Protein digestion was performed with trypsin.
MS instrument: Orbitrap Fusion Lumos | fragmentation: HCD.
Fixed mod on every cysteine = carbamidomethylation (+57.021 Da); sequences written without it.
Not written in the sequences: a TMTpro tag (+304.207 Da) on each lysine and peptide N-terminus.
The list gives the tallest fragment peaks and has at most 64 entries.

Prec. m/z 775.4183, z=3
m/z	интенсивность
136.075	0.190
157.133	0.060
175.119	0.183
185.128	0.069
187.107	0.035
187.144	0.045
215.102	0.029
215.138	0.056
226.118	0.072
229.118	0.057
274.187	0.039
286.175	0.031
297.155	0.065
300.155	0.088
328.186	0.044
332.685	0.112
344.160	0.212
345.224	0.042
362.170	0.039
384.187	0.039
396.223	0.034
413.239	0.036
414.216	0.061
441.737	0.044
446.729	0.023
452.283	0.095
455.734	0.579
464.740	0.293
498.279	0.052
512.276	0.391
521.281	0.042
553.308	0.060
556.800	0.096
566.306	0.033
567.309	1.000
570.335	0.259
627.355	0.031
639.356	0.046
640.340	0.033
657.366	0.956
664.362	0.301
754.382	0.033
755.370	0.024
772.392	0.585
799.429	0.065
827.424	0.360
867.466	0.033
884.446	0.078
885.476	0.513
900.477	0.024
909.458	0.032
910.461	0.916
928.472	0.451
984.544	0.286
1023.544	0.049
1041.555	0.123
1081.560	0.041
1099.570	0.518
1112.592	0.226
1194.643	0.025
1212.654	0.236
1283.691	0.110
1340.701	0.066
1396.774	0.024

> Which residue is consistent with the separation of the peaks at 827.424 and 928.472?
The separation is 101.048, consistent with threonine (T) at residue mass 101.048.

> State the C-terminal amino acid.
R, that is, arginine.

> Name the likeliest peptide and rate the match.
FDPYTLAIDVLDSPQAVR - secure, 99%

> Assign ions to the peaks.
175.12 y1 | 274.19 y2 | 345.22 y3 | 570.34 y5 | 657.37 y6 | 772.39 y7 | 885.48 y8 | 984.54 y9 | 1099.57 y10 | 1212.65 y11 | 1283.69 y12 | 1396.77 y13 | 452.28 b1 | 567.31 b2 | 664.36 b3 | 827.42 b4 | 928.47 b5 | 1041.56 b6 | 1112.59 b7 | 1340.70 b9 | 553.31 y5-NH3 | 639.36 y6-H2O | 640.34 y6-NH3 | 754.38 y7-H2O | 755.37 y7-NH3 | 867.47 y8-H2O | 1081.56 y10-H2O | 1194.64 y11-H2O | 910.46 b5-H2O | 1023.54 b6-H2O | 799.43 a4 | 900.48 a5 | 157.13 int. LA-CO | 185.13 int. LA | 187.11 int. DV-CO | 187.14 int. TL-CO | 215.10 int. DV | 215.14 int. TL | 226.12 int. PQ | 229.12 int. ID | 286.18 int. TLA | 297.16 int. PQA | 300.16 int. AID | 328.19 int. IDV | 344.16 int. PYT-H2O | 362.17 int. PYT | 384.19 int. SPQA | 396.22 int. PQAV | 413.24 int. LAID | 136.08 Y immonium

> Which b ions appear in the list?
b1, b2, b3, b4, b5, b6, b7 and b9.

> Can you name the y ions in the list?
y1, y2, y3, y5, y6, y7, y8, y9, y10, y11, y12 and y13.